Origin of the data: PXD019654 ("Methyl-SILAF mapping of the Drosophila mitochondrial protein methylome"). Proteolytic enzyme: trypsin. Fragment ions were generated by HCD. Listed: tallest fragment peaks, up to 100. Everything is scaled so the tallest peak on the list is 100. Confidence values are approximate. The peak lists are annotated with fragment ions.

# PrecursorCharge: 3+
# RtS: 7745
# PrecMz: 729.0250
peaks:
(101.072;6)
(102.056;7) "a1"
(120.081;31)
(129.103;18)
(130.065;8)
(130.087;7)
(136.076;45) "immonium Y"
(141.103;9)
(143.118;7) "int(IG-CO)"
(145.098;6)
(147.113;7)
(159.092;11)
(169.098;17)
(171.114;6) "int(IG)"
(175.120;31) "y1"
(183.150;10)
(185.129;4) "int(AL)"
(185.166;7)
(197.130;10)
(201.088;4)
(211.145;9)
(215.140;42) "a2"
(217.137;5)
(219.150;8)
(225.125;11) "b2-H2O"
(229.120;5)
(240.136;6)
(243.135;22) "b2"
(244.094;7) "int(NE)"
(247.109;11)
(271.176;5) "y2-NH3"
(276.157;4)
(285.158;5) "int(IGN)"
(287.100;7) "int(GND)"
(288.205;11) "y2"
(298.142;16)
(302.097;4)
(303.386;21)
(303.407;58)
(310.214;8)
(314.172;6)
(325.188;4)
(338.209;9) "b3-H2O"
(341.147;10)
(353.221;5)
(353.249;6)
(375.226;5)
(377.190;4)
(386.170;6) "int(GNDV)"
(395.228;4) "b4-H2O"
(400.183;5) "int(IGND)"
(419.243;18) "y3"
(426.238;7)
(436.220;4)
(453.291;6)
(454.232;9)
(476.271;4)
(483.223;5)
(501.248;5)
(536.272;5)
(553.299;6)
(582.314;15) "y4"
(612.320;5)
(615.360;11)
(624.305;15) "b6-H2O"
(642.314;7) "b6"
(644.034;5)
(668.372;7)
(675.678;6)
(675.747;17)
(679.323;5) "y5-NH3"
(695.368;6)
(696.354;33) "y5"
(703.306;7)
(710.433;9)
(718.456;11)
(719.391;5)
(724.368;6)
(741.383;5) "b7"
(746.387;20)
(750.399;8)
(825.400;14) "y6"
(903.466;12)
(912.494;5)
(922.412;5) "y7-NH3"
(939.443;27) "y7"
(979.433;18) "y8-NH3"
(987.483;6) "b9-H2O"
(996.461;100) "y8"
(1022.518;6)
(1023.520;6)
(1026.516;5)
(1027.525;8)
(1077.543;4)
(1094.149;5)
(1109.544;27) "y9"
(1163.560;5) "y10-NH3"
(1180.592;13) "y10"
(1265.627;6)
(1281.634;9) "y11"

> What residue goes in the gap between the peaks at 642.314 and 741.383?
It works out to 99.069, which fits valine (V) (residue mass 99.068).

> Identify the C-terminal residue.
Arginine, written R.

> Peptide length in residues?
The peptide has 19 residues.

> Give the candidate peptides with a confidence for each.
ELIGNDVYTALGNENYMIR
Certainty: secure
Not ruled out: none

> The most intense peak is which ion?
Peak m/z 996.461 -> y8: the last 8 residues (GNENYMIR), charge 1+.

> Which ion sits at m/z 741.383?
The ion observed at m/z 741.383 is b7. It represents the first 7 residues (ELIGNDV), charge 1+.